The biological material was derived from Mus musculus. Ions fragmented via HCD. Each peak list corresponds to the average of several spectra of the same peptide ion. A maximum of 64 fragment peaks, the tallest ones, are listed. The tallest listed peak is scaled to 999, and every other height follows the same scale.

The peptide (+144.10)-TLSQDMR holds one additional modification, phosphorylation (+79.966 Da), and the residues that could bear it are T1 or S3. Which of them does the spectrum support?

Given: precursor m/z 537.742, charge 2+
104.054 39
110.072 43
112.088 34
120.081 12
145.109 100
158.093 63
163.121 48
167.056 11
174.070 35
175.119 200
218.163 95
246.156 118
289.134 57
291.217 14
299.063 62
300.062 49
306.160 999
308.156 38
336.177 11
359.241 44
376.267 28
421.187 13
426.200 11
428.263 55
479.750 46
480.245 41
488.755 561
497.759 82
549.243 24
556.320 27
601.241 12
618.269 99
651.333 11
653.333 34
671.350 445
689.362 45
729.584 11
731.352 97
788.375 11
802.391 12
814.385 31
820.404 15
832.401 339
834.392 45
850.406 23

The site is S3: (+144.10)-TLS(+79.97)QDMR. A modification at S3 accounts for b1 at 246.156 and b2 at 359.241, whereas one at T1 does not.

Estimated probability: 0.99
Peak assignments:
104.054	immonium M
112.088	immonium R-NH3
145.109	tag ion
158.093	y1-NH3
175.119	y1
218.163	a1
246.156	b1
289.134	y2-NH3
306.160	y2
359.241	b2
421.187	y3
428.263	b3-H3PO4
488.755	parent-H3PO4++
549.243	y4
556.320	b4-H3PO4
618.269	y5-H3PO4
671.350	b5-H3PO4
731.352	y6-H3PO4
802.391	b6-H3PO4